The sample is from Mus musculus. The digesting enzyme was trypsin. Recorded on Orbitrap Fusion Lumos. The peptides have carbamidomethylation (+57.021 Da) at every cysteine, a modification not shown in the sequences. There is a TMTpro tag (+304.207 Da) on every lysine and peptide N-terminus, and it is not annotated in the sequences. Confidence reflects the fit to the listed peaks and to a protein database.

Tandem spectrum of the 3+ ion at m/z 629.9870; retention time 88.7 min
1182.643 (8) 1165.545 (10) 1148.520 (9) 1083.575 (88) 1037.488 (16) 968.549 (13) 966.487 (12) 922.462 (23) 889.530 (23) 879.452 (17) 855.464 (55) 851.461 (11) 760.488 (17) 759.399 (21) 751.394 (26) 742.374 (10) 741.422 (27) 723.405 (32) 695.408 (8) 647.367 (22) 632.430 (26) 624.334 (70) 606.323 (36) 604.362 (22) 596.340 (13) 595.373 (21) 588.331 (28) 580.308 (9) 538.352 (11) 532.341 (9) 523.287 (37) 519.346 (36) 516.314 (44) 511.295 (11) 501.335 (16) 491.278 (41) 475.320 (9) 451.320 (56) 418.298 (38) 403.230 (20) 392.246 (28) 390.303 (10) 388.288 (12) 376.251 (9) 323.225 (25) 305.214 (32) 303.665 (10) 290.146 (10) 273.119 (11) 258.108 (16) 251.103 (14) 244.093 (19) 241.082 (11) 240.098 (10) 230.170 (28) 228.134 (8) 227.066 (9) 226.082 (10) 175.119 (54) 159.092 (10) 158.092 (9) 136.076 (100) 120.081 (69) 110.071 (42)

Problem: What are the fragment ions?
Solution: y1 +R at 175.119; y2 +D at 290.146; y3 +I at 403.230; y4 +L at 516.314; y6 +QD at 759.399; y7 +Y at 922.462; y8 +D at 1037.488; y9 +Q at 1165.545; b1 +S at 392.246; b2 +M at 523.287; b3 +T at 624.334; b4 +V at 723.405; b5 +Q at 851.461; b6 +D at 966.487; y1-NH3 at 158.092; y2-NH3 at 273.119; y6-NH3 at 742.374; y9-NH3 at 1148.520; b3-H2O at 606.323; a3 at 596.340; a4 at 695.408; immonium Y at 136.076; intact tag at 305.214

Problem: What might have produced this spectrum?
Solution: SMTVQDYQDLIDR
Confidence: very high, 99%
Runners-up: none close

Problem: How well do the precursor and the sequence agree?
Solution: From the calculated m/z, 629.9862, an error of +1.2 ppm follows.

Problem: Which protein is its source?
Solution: Arginyl-tRNA--protein transferase 1 (Ate1, Q9Z2A5), residues 41 to 53.